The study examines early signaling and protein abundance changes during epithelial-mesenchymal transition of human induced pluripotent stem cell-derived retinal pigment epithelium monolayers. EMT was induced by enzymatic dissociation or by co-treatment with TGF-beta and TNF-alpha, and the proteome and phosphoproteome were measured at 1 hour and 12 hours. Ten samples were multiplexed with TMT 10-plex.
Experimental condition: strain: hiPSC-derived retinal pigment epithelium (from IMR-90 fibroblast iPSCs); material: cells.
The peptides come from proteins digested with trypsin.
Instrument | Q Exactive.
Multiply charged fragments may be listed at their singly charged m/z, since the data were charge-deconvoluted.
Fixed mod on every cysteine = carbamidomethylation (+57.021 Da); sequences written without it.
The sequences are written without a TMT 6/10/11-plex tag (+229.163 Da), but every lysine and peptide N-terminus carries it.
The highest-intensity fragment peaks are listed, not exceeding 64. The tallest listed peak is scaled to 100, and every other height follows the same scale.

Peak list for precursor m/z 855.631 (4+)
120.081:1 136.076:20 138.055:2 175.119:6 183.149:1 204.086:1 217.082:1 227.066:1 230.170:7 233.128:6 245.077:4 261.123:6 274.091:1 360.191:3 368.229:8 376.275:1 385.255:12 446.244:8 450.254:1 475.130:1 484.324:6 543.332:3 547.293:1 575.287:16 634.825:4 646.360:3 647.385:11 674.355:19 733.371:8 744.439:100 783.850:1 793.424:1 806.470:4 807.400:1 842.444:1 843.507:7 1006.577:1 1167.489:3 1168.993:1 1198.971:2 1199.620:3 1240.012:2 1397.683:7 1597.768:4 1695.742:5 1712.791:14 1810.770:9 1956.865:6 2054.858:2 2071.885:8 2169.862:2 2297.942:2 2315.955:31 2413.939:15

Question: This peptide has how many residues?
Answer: Its length is 28 residues.

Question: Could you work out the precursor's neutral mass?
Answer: The expression (m/z − 1.00728) × 4 evaluates to 3418.495 Da.

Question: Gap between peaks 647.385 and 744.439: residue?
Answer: That is a gap of 97.054, so it matches proline (P) (residue mass 97.053).

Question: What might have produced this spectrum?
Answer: TDEVPAGGSRS[Phospho]EAEDEDDEDYVPYVPLR
Chance of being right: 90%
Could also be: TDEVPAGGS[Phospho]RSEAEDEDDEDYVPYVPLR (5%)
Too few site-determining ions to place the modification firmly.

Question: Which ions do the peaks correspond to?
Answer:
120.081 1 n/a
136.076 20 Y immonium
138.055 2 n/a
175.119 6 y1
183.149 1 n/a
204.086 1 n/a
217.082 1 DE-CO internal
227.066 1 DE-H2O internal
230.170 7 intact tag
233.128 6 PY-CO internal
245.077 4 DE internal
261.123 6 PY internal
274.091 1 n/a
360.191 3 YVP internal
368.229 8 y3-NH3
376.275 1 n/a
385.255 12 y3
446.244 8 b2
450.254 1 n/a
475.130 1 DEDD internal
484.324 6 y4
543.332 3 n/a
547.293 1 a3
575.287 16 b3
634.825 4 b11-H3PO4^2
646.360 3 a4
647.385 11 y5
674.355 19 b4
733.371 8 n/a
744.439 100 y6
783.850 1 b13^2
793.424 1 n/a
806.470 4 n/a
807.400 1 n/a
842.444 1 b6
843.507 7 y7
1006.577 1 y8
1167.489 3 n/a
1168.993 1 n/a
1198.971 2 n/a
1199.620 3 b10
1240.012 2 b21-H3PO4^2
1397.683 7 b12-H3PO4
1597.768 4 b14-H3PO4
1695.742 5 b14
1712.791 14 b15-H3PO4
1810.770 9 b15
1956.865 6 b17-H3PO4
2054.858 2 n/a
2071.885 8 b18-H3PO4
2169.862 2 b18
2297.942 2 n/a
2315.955 31 b20-H3PO4
2413.939 15 b20

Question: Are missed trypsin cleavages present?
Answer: Yes; the enzyme missed 1, after R10.

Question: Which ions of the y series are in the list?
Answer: y1, y3, y4, y5, y6, y7 and y8.

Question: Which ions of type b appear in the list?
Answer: b2, b3, b4, b6, b10, b13, b14, b15, b18 and b20.